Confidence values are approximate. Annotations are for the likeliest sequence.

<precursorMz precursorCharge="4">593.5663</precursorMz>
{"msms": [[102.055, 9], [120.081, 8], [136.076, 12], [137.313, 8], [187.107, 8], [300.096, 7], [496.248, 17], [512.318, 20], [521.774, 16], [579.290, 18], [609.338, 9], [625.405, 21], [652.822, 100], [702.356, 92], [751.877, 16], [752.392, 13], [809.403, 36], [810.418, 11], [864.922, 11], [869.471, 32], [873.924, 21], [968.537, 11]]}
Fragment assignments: {"496.25": "y4", "609.34": "y5", "521.77": "y9 2+", "579.29": "y10 2+", "652.82": "y11 2+", "702.36": "y12 2+", "809.40": "y14 2+", "873.92": "y15 2+", "512.32": "b6", "625.41": "b7", "869.47": "b9", "968.54": "b10", "864.92": "y15-H2O 2+", "102.06": "Imm-E", "120.08": "Imm-F", "136.08": "Imm-Y"}
Interpretation: KALAAGIEDVVFDRGGYIYTGR
Probability: 0.90
Elemental formula: C107H167N29O32 | Monoisotopic mass: 2370.2332 Da | Error: +1.2 ppm | Intensity explained: 87% | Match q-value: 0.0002 | Source protein: Large ribosomal subunit protein uL18 (rplR, A0A4P9C8C1) | Protein's organism: Eubacterium maltosivorans | Observed mass: 2370.236 Da

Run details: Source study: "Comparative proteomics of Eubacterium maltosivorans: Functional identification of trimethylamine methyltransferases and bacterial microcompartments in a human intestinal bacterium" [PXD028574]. Material from Eubacterium maltosivorans was analysed. Sample conditions: material: cells; medium: basal medium with 2.5 g/L peptone and 2.5 g/L yeast extract; time: late exponential phase. Cleavage enzyme: trypsin. MS/MS on Orbitrap Exploris 480, fragmentation by HCD.